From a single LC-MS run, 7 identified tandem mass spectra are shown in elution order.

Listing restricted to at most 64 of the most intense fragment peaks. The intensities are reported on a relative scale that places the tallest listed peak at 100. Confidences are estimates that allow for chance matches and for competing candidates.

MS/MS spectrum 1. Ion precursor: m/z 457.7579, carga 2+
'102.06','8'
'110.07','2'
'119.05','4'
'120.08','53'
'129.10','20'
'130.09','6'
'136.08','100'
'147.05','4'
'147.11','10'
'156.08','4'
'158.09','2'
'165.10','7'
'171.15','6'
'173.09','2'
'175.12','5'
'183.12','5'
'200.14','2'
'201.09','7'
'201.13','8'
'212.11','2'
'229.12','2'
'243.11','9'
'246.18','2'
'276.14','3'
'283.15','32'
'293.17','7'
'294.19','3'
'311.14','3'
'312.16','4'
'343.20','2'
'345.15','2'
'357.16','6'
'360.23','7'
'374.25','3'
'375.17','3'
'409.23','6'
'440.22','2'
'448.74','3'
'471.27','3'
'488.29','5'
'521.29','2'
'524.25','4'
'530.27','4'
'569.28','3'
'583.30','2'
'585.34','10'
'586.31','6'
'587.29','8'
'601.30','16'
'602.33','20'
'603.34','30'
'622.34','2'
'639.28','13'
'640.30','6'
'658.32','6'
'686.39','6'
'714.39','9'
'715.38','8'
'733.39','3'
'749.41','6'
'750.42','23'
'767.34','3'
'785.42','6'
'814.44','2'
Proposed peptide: EVTPNLNK, 0.90
Fragment assignments: 129.10 [y1-H2O]; 585.34 [y5]; 147.11 [y1]; 201.13 [a2]; 102.06 [a1]; 293.17 [y5++]; 686.39 [y6]; 130.09 [y1-NH3]; 488.29 [y4]; 312.16 [b3-H2O]; 471.27 [y4-NH3]; 374.25 [y3]; 229.12 [b2]
Probable co-eluting peptide: FQDDAYR, charge 2, m/z 457.71; its peaks: 175.12 [y1]; 276.14 [b2]; 409.23 [y3]; 524.25 [y4]; 639.28 [y5]; 767.34 [y6]

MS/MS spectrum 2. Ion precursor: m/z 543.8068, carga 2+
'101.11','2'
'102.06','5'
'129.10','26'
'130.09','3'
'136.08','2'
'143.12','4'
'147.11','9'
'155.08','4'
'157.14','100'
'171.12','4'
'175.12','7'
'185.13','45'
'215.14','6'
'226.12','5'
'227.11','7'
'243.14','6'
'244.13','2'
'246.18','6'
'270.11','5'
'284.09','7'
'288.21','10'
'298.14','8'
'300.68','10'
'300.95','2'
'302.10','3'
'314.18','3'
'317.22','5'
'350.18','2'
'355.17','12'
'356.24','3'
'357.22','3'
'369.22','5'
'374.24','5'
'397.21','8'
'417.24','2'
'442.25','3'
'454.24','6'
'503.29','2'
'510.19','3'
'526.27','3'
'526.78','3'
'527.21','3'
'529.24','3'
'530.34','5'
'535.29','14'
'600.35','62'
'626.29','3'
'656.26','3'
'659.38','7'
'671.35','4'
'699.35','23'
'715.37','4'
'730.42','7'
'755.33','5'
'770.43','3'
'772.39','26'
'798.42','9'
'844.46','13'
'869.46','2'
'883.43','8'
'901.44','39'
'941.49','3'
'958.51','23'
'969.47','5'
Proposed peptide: KNNAELELR, 0.90
Fragment assignments: 958.51 [y8]; 535.29 [p-NH3++]; 844.46 [y7]; 288.21 [y2]; 175.12 [y1]; 659.38 [y5]; 730.42 [y6]; 102.06 [imm E]; 530.34 [y4]; 226.12 [b2-NH3]; 941.49 [y8-NH3]; 101.11 [a1]
Probable co-eluting peptide: ALEGDPEQVK, charge 2, m/z 543.28; its peaks: 147.11 [y1]; 185.13 [b2]; 246.18 [y2]; 314.18 [b3]; 374.24 [y3]; 503.29 [y4]; 600.35 [y5]; 715.37 [y6]; 772.39 [y7]; 901.44 [y8]

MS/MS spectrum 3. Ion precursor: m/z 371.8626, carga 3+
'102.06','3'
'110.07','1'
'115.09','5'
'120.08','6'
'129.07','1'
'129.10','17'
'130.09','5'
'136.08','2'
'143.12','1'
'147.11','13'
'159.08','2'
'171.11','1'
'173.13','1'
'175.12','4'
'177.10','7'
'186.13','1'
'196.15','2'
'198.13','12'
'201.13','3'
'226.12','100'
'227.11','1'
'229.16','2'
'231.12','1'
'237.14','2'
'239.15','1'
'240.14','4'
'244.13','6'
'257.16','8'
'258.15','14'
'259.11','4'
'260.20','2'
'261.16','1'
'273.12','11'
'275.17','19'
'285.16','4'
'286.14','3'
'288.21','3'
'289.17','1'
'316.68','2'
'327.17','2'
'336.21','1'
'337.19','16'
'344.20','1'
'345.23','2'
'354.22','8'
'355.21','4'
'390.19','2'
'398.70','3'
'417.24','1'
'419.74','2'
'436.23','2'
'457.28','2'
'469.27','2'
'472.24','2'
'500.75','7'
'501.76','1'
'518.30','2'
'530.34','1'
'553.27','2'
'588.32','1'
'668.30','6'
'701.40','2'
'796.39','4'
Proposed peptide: LGFKDNYEK, 0.99
Fragment assignments: 129.10 [y1-H2O]; 258.15 [y2-H2O]; 147.11 [y1]; 500.75 [y8++]; 120.08 [imm F]; 668.30 [y5]; 130.09 [y1-NH3]; 796.39 [y6]; 398.70 [y6++]; 102.06 [imm E]; 553.27 [y4]; 472.24 [y7++]; 136.08 [imm Y]; 390.19 [y6-NH3++]; 143.12 [a2]; 171.11 [b2]

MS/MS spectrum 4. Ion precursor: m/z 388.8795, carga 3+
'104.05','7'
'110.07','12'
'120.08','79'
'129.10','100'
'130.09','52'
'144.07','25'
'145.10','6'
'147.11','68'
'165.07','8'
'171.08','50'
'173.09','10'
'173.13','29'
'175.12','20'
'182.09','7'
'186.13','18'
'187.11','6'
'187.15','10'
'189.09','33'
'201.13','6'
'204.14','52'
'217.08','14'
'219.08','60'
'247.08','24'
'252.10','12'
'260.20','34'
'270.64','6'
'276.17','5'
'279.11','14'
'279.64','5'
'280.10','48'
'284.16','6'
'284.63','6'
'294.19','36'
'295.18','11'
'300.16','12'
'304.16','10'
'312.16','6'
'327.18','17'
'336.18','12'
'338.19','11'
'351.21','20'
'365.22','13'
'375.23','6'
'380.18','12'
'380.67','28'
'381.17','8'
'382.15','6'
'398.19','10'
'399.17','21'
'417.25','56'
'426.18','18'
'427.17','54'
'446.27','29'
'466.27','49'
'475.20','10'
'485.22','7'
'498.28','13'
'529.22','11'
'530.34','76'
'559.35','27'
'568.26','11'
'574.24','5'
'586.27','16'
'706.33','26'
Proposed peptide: SLHM[Oxidation]TITAFK, 0.99
Fragment assignments: 129.10 [y1-H2O]; 120.08 [imm F]; 147.11 [y1]; 130.09 [y1-NH3]; 466.27 [y4]; 294.19 [y2]; 173.13 [a2]; 586.27 [b5]; 365.22 [y3]; 110.07 [imm H]; 338.19 [b3]; 568.26 [b5-H2O]; 398.19 [LHM[Oxidation] internal]; 485.22 [b4]; 104.05 [imm M]; 201.13 [b2]; 284.63 [b5-H2O++]; 276.17 [y2-H2O]

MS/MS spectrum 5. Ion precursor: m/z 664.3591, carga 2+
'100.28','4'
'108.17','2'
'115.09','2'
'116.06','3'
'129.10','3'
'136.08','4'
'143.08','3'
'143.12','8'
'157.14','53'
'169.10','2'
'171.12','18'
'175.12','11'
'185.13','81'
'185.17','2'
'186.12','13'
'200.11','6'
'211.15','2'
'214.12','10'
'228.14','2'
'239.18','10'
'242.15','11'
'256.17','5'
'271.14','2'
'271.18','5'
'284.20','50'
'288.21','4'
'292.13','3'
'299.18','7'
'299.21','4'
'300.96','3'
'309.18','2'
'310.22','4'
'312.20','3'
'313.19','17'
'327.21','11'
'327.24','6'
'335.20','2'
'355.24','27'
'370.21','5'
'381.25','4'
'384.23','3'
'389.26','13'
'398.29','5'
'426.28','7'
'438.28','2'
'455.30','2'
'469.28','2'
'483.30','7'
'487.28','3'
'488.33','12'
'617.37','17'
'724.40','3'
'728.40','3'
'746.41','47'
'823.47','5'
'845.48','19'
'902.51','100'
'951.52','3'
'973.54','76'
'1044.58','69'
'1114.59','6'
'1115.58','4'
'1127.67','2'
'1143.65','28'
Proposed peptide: NVYQVEFISTK, 0.90
Fragment assignments: 186.12 [a2]; 214.12 [b2]; 1114.59 [y9]; 823.47 [y7]; 136.08 [imm Y]; 129.10 [y1-H2O]; 951.52 [y8]; 724.40 [y6]; 335.20 [y3]

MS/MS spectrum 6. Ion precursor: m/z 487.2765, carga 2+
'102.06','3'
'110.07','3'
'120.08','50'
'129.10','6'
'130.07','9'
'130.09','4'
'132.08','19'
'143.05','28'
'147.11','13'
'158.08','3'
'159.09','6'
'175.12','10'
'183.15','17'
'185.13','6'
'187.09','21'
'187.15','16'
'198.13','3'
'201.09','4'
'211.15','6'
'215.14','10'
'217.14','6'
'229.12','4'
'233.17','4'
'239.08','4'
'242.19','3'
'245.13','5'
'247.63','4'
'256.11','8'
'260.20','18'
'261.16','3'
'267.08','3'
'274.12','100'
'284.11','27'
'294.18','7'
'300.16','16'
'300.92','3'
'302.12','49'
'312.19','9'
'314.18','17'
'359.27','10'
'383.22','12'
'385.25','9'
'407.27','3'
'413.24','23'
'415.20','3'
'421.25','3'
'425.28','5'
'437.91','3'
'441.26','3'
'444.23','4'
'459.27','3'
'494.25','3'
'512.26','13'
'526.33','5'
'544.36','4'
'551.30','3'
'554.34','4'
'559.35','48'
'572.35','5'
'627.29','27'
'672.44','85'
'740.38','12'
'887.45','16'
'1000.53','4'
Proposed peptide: DWLAEVIK, 0.99
Fragment assignments: 274.12 [a2]; 672.44 [y6]; 302.12 [b2]; 559.35 [y5]; 284.11 [b2-H2O]; 413.24 [LAEV internal]; 260.20 [y2]; 314.18 [LAE internal]; 300.16 [AEV internal]; 147.11 [y1]; 359.27 [y3]; 185.13 [LA internal]; 159.09 [imm W]; 129.10 [y1-H2O]; 130.09 [y1-NH3]; 201.09 [AE internal]; 229.12 [EV internal]; 421.25 [y7-NH3++]; 102.06 [imm E]; 242.19 [y2-H2O]; 415.20 [b3]
Probable co-eluting peptide: FPITIFLDEAHR, charge 3, m/z 486.94; its peaks: 175.12 [y1]; 245.13 [b2]; 383.22 [y3]; 459.27 [b4]; 512.26 [y4]; 572.35 [b5]; 627.29 [y5]; 740.38 [y6]; 887.45 [y7]; 1000.53 [y8]

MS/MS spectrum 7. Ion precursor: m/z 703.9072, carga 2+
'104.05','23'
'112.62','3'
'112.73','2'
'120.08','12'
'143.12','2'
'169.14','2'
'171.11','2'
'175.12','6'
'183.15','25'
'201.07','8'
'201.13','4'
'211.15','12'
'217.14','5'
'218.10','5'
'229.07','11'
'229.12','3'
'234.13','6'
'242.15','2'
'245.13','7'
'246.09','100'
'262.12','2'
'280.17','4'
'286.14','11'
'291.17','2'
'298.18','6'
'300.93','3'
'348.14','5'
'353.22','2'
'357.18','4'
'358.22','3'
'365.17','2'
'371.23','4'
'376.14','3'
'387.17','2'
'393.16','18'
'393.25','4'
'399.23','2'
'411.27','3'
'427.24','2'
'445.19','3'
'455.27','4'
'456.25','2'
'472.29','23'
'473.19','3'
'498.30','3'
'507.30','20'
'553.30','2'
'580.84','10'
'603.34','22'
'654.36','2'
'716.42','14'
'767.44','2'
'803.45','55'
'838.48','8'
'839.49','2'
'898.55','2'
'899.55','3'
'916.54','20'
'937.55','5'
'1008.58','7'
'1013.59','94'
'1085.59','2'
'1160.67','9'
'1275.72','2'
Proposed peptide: IDGLAVALTYVSGK, 0.90
Fragment assignments: 286.14 [b3]; 838.48 [y8]; 1008.58 [y10]; 937.55 [y9]; 201.13 [a2]; 371.23 [a4]; 229.12 [b2]; 291.17 [y3]; 767.44 [y7]; 399.23 [b4]; 1275.72 [y13-H2O]; 654.36 [y6]; 553.30 [y5]
Probable co-eluting peptide: MNFPISIMPTVR, charge 2, m/z 703.38; its peaks: 175.12 [y1]; 246.09 [b2]; 393.16 [b3]; 472.29 [y4]; 603.34 [y5]; 716.42 [y6]; 803.45 [y7]; 916.54 [y8]; 1013.59 [y9]; 1160.67 [y10]

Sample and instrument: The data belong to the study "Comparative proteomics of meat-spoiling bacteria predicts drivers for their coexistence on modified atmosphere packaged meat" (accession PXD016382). Recorded for this sample: material: bacterial cells; medium: meat simulation medium; time: exponential growth phase. The proteins had been digested by trypsin. Acquisition details: instrument Q Exactive HF-X, fragmentation HCD.